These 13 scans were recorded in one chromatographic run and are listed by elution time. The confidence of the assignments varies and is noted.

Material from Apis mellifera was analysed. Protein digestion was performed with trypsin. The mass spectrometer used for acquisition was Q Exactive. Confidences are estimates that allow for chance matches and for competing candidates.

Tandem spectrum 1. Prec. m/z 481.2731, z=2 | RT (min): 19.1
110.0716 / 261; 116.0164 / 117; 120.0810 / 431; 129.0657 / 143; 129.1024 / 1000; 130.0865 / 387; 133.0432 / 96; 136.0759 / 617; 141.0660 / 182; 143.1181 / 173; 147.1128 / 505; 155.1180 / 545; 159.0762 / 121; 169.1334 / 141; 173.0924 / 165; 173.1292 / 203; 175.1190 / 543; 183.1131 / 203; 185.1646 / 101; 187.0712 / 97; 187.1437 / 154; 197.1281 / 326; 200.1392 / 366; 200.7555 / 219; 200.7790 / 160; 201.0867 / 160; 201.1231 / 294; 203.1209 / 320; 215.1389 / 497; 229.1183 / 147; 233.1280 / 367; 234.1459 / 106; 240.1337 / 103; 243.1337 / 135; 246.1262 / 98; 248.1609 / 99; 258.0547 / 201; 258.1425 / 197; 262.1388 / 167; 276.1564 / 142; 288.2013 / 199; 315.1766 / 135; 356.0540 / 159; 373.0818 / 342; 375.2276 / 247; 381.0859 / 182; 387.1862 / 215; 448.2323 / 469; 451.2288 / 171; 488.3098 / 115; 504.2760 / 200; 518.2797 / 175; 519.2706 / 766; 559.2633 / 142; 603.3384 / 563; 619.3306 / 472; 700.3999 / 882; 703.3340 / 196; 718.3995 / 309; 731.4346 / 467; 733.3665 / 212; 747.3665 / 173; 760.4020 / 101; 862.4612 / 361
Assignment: VMKDILDK
Estimated probability: 98%
Monoisotopic mass: 960.5314 Da; Explained intensity: 29%; Measured neutral mass: 960.532 Da; Order not shown by the fragments: none
Ion assignments:
y1-H2O: 129.10
y1-NH3: 130.09
y1: 147.11
a2: 203.12
y2: 262.14
y3: 375.23
y4: 488.31
y5: 603.34
b6: 700.40
y6: 731.43
y7: 862.46

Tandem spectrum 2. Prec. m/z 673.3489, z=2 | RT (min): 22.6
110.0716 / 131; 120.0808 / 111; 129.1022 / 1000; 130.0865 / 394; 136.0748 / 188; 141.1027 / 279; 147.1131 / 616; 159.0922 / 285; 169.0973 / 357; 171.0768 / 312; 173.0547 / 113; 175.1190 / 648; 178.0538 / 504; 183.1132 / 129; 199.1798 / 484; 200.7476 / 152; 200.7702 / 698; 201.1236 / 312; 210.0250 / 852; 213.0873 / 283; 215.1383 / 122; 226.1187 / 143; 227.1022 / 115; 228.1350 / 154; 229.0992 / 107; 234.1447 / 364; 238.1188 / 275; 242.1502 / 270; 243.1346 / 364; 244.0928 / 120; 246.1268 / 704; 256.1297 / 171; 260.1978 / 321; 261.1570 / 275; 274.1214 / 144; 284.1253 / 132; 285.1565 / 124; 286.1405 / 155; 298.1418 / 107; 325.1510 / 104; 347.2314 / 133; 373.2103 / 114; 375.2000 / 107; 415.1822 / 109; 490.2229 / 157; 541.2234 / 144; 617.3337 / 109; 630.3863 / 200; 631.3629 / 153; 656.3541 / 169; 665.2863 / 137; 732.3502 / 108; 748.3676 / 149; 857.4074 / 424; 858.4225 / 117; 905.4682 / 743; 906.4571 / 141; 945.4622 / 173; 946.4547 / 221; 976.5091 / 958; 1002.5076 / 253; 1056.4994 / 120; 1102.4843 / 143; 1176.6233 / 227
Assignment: none found
Measured neutral mass: 1344.683 Da

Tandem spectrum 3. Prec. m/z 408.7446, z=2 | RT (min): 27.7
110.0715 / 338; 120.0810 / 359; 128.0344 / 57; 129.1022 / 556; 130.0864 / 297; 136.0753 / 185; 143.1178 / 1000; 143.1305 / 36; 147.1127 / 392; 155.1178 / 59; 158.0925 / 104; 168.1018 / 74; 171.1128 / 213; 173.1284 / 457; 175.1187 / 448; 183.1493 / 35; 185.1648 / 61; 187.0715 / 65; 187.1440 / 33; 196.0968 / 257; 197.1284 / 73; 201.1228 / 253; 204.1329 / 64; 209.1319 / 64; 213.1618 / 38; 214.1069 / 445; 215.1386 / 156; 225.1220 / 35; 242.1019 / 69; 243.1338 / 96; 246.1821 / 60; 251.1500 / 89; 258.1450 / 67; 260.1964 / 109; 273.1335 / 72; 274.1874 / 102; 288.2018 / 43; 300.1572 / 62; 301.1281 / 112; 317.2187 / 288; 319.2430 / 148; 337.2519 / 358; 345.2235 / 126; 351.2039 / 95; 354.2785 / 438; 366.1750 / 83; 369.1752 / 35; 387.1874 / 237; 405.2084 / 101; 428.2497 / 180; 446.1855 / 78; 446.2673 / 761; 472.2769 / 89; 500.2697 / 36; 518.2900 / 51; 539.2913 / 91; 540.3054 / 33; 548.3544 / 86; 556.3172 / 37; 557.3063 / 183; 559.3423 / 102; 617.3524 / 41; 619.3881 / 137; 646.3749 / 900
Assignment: GLSLEGIK
Estimated probability: 90%
Monoisotopic mass: 815.4753 Da; Explained intensity: 39%; Protein match: Acetyltransferase component of pyruvate dehydrogenase complex (LOC100576646, A0A7M7MQF4); Species: Apis mellifera; Measured neutral mass: 815.475 Da; Order not shown by the fragments: G1-L2, L4-E5
Ion assignments:
y1-H2O: 129.10
y1-NH3: 130.09
a2: 143.12
y1: 147.11
b2: 171.11
b3: 258.15
y2: 260.20
int(LEG): 300.16
y3: 317.22
int(SLEG): 387.19
y4-H2O: 428.25
a5: 472.28
b5: 500.27
y5: 559.34
y6: 646.37

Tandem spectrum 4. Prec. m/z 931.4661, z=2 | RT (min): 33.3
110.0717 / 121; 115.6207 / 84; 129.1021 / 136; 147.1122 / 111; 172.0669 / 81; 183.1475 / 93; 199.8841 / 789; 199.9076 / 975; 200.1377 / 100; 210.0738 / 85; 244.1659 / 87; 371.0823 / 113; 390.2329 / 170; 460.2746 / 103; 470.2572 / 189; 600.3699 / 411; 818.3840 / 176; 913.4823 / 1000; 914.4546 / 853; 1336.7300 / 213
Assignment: not identified
Measured neutral mass: 1860.918 Da

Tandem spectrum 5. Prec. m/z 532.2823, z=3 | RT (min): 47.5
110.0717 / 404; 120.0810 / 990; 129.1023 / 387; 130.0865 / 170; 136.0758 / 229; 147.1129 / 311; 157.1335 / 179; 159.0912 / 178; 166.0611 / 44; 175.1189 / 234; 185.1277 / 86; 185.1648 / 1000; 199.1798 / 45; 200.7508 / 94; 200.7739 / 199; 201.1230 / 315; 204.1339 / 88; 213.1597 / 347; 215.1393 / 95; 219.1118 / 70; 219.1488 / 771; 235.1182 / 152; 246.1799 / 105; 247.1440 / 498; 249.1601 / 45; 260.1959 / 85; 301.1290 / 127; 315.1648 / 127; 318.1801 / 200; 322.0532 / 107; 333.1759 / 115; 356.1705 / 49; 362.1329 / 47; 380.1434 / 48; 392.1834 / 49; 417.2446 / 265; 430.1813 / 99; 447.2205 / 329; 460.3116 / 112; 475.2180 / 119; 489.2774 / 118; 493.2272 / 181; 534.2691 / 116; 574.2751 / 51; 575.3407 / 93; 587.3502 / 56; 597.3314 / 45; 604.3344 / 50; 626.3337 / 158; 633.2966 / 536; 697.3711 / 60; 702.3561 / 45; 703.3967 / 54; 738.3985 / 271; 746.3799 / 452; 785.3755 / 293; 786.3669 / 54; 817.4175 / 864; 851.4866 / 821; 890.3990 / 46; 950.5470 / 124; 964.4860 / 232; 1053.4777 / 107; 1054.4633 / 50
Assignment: RIEAAEDIAHNLSR
Estimated probability: 60%
Alternative assignments: another sequence or form (40%)
Measured neutral mass: 1593.825 Da
Ion assignments:
imm(H): 110.07
y1: 175.12
y4: 489.28
y5: 626.33
y6: 697.37
b7: 785.38

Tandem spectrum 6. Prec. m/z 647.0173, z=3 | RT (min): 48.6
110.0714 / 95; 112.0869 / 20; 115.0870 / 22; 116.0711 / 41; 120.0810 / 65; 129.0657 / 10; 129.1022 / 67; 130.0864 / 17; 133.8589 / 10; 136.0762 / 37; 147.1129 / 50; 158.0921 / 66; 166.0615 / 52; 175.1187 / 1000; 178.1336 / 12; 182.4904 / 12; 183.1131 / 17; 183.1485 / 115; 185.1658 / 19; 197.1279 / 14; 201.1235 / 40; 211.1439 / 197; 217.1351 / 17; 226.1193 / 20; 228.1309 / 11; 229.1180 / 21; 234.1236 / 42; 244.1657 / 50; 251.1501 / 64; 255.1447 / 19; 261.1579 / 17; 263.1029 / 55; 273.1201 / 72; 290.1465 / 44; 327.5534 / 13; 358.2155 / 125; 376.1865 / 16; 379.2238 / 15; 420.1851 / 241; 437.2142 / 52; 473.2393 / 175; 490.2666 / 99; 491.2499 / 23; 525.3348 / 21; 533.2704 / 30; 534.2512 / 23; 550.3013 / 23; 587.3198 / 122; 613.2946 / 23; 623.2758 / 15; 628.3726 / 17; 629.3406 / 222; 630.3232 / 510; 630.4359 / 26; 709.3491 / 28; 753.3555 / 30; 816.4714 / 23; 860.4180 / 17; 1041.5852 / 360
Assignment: unidentified
Measured neutral mass: 1938.030 Da

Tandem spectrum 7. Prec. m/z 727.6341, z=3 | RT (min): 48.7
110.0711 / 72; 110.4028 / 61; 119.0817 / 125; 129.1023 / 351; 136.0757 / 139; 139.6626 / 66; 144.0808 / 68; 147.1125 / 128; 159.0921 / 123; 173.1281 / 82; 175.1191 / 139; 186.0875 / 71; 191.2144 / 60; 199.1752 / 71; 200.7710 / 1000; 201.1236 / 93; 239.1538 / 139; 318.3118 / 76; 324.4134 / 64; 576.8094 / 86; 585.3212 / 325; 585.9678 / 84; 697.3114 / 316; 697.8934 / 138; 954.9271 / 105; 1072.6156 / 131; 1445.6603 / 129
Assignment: TC(cam)GQC(cam)EPGFWNFPHC(cam)QR
Estimated probability: 60%
Alternative assignments: another sequence or form (40%)
Measured neutral mass: 2179.880 Da
Ion assignments:
imm(H): 110.07
imm(W): 159.09
y1: 175.12
y5: 697.31
y11: 1445.66

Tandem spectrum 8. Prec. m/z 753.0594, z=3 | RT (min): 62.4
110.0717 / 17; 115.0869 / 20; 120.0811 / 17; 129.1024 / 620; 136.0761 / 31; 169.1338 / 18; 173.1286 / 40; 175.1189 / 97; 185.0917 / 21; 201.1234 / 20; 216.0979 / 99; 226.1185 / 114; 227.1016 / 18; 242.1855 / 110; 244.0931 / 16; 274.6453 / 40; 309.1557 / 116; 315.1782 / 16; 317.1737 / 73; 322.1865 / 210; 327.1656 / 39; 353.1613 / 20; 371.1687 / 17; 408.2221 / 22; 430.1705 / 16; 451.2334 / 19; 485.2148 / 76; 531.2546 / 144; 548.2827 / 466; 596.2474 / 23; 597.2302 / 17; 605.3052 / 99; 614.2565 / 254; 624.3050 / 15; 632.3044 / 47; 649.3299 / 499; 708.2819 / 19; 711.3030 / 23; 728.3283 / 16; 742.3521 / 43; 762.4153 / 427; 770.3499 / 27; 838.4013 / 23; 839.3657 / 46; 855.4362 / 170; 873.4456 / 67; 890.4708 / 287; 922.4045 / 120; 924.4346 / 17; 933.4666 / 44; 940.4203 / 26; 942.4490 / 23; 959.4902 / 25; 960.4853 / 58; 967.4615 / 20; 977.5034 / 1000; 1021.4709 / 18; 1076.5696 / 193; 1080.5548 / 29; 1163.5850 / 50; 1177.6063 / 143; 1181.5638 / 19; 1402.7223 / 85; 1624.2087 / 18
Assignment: unknown
Measured neutral mass: 2256.156 Da

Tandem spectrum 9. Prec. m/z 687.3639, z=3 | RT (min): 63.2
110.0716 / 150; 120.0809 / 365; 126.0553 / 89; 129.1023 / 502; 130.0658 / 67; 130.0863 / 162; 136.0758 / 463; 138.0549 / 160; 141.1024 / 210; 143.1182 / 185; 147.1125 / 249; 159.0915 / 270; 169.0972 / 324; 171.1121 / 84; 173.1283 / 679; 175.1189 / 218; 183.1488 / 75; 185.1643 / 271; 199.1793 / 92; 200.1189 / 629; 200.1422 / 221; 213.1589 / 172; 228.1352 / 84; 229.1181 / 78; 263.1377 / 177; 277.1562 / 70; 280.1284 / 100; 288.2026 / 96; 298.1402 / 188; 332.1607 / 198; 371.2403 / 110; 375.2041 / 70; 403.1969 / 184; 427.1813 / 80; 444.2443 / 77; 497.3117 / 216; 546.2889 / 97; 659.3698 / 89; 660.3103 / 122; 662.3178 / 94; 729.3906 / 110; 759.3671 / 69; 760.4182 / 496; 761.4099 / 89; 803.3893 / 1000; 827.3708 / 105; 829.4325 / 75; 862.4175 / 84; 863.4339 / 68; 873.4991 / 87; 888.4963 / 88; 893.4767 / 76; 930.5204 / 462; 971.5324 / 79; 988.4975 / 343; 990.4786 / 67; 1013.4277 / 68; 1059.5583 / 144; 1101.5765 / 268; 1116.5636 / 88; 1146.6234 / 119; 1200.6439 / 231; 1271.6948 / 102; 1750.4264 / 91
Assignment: SLPAYAWAVLGKPQSENTK
Estimated probability: 90%
Monoisotopic mass: 2059.0738 Da; Explained intensity: 40%; Protein match: Sushi, von Willebrand factor type A, EGF and pentraxin domain-containing protein 1 isoform X1 (LOC412825, A0A7M7MM09); Species: Apis mellifera; Measured neutral mass: 2059.070 Da; Order not shown by the fragments: S1-A6, G11-K12, P13-T18
Ion assignments:
y1-H2O: 129.10
y1-NH3: 130.09
imm(Y): 136.08
y1: 147.11
imm(W): 159.09
a2: 173.13
int(PAY): 332.16
int(PAYA): 403.20
int(PAYAWA): 660.31
y13^2: 729.39
y7: 803.39
y9: 988.50
y10: 1101.58
y11: 1200.64
y12: 1271.69

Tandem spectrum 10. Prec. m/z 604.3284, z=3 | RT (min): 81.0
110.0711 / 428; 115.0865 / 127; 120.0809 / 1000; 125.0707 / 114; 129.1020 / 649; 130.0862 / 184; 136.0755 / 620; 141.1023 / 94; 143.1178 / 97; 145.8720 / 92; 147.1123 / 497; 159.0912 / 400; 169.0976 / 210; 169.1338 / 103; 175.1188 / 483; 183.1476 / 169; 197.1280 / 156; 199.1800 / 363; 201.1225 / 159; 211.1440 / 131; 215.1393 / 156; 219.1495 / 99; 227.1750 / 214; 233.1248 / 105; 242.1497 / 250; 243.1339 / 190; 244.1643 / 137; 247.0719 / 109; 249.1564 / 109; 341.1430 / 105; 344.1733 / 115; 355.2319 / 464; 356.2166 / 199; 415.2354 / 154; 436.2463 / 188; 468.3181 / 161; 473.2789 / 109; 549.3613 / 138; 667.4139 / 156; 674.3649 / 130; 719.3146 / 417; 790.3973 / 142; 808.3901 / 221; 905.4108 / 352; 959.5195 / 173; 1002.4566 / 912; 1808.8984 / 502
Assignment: ILQILEVPWNNNETK
Estimated probability: 90%
Monoisotopic mass: 1809.9625 Da; Explained intensity: 36%; Protein match: Phenylalanine--tRNA ligase beta subunit (551101, A0A7M7IP86); Species: Apis mellifera; Measured neutral mass: 1809.963 Da; Order not shown by the fragments: L5-V7, W9-T14
Ion assignments:
y1-H2O: 129.10
y1-NH3: 130.09
y1: 147.11
imm(W): 159.09
a2: 199.18
b2: 227.18
b3: 355.23
int(ILE): 356.22
b4: 468.32
y7: 905.41
y8: 1002.46

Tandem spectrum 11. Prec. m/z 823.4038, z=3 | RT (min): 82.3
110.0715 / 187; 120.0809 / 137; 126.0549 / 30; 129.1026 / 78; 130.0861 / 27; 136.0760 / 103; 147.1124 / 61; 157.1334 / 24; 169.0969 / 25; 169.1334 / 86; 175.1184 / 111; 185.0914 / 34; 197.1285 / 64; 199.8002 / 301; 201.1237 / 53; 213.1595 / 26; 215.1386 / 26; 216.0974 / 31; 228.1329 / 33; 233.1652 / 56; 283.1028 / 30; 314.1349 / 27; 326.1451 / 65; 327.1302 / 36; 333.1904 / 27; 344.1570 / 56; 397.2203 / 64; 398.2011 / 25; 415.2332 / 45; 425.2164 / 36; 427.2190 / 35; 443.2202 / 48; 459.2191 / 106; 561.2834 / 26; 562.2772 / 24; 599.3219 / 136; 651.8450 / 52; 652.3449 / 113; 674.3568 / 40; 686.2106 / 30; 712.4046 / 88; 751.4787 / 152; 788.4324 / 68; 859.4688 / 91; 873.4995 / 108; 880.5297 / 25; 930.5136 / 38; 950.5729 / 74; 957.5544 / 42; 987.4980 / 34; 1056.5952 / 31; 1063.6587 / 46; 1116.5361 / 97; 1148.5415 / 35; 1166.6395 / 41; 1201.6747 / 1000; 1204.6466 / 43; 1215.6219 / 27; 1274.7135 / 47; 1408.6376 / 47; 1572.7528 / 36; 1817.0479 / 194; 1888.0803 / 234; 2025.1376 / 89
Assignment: DKITEVYMGNVC(cam)QAFLGQAPAR
Estimated probability: 75%
Alternative assignments: another sequence or form (25%)
Measured neutral mass: 2467.190 Da
Ion assignments:
imm(F): 120.08
imm(Y): 136.08
y1: 175.12
y4-NH3: 397.22
b7^2: 425.22
y6: 599.32
y7: 712.40
y8: 859.47
y9: 930.51
Probable second peptide in the scan: QTNVPFGLIISPMAR [z=2] - b3 344.16, b4 443.22, y6 674.36, y9 957.55, y11 1201.67

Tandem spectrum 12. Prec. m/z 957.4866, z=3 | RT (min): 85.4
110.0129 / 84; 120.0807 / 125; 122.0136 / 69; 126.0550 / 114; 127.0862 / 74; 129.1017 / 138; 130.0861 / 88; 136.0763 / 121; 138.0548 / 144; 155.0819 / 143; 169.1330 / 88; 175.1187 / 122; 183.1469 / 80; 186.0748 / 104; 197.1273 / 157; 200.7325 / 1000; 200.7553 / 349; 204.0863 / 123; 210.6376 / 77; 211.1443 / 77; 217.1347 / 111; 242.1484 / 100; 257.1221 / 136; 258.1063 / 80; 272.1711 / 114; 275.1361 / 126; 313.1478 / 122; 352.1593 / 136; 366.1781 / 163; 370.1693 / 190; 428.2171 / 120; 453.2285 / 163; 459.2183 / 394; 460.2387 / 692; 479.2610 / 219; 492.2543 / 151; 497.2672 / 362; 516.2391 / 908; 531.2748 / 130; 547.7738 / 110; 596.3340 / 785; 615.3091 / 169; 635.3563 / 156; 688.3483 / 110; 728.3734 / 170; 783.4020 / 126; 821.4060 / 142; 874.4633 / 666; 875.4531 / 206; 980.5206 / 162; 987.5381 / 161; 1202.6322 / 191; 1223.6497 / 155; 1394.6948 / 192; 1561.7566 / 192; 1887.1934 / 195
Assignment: unidentified
Measured neutral mass: 2869.438 Da

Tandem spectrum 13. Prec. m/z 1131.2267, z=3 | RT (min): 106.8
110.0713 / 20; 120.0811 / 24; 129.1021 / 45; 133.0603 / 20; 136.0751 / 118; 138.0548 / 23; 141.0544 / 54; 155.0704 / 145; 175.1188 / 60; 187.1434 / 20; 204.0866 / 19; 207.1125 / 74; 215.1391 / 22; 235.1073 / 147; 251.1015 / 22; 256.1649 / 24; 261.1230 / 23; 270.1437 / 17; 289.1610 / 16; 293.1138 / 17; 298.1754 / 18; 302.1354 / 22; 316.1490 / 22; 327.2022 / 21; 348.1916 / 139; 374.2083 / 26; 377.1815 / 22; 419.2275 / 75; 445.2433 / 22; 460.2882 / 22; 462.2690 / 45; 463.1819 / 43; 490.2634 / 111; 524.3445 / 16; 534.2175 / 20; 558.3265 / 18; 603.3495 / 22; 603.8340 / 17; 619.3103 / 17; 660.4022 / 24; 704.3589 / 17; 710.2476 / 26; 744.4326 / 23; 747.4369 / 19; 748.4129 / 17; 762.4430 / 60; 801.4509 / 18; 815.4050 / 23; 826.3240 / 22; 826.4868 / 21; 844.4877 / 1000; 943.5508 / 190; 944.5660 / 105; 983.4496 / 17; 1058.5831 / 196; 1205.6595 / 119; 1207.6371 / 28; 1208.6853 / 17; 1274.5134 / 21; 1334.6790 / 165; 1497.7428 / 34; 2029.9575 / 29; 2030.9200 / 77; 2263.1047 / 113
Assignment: no peptide assigned
Measured neutral mass: 3390.658 Da